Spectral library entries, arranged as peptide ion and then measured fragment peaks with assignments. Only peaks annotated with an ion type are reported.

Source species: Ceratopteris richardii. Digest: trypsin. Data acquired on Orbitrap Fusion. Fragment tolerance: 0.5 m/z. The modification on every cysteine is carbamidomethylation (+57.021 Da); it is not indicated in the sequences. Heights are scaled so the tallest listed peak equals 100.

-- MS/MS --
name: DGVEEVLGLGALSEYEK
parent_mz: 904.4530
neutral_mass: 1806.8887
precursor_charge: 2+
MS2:
• 439.27;13 "y3"
• 568.24;18 "y4"
• 569.21;7 "y4 isotope"
• 611.22;5 "b6-H2O"
• 629.28;20 "b6"
• 630.31;7 "b6 isotope"
• 655.29;54 "y5"
• 656.30;14 "y5 isotope"
• 714.44;6 "a7"
• 724.34;10 "b7-H2O"
• 742.26;45 "b7"
• 743.25;20 "b7 isotope"
• 750.34;5 "y6-H2O"
• 768.42;28 "y6"
• 769.40;13 "y6 isotope"
• 781.30;9 "b8-H2O"
• 799.29;33 "b8"
• 800.32;13 "b8 isotope"
• 839.39;36 "y7"
• 840.30;16 "y7 isotope"
• 895.66;17 "precursor-H2O++"
• 896.41;99 "y8"
• 897.32;41 "y8 isotope"
• 912.43;7 "b9"
• 913.47;5 "b9 isotope"
• 951.55;8 "b10-H2O"
• 969.40;21 "b10"
• 970.52;8 "b10 isotope"
• 1009.49;26 "y9"
• 1010.54;20 "y9 isotope"
• 1040.52;24 "b11"
• 1041.46;14 "b11 isotope"
• 1066.47;100 "y10"
• 1067.44;65 "y10 isotope"
• 1153.49;37 "b12"
• 1154.49;22 "b12 isotope"
• 1179.56;41 "y11"
• 1180.57;35 "y11 isotope"
• 1222.50;5 "b13-H2O"
• 1240.56;20 "b13"
• 1241.57;9 "b13 isotope"
• 1278.69;15 "y12"
• 1279.61;10 "y12 isotope"
• 1351.67;9 "b14-H2O"
• 1407.66;5 "y13"
• 1532.74;7 "b15"
• 1661.67;6 "b16"
Chance of being right: 0.99

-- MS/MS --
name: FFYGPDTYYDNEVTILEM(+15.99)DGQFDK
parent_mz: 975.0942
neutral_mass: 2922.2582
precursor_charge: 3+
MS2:
• 409.14;31 "y3"
• 606.58;24 "y10++"
• 709.27;21 "y6"
• 757.05;19 "b12++"
• 806.22;21 "b13++"
• 848.18;82 "b14-H2O++"
• 856.63;55 "y7 or b14++"
• 904.50;74 "b15-H2O++"
• 985.41;28 "y8"
• 986.33;18 "y8 isotope"
• 1098.47;100 "y9"
• 1099.45;56 "y9 isotope"
• 1154.47;28 "b9"
• 1194.20;42 "b20++"
• 1205.43;28 "y20++"
• 1211.48;20 "y10"
• 1312.54;31 "y11"
• 1313.49;22 "y11 isotope"
• 1331.70;57 "b22++"
• 1512.60;25 "b12"
• 1513.45;25 "b12 isotope"
• 1611.65;34 "b13"
• 1612.67;27 "b13 isotope"
• 1825.67;26 "b15"
Chance of being right: 0.99

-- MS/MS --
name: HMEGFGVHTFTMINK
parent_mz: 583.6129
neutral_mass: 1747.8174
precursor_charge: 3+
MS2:
• 269.10;14 "b2"
• 496.41;30 "y8++"
• 498.74;19 "b9++"
• 572.06;99 "b10++"
• 574.23;100 "y10++"
• 688.30;20 "b12++"
• 744.95;22 "b13++"
• 753.41;16 "y6"
• 758.34;17 "b7"
• 802.02;25 "b14++"
• 806.52;36 "y14++"
• 854.32;18 "y7"
Chance of being right: 0.99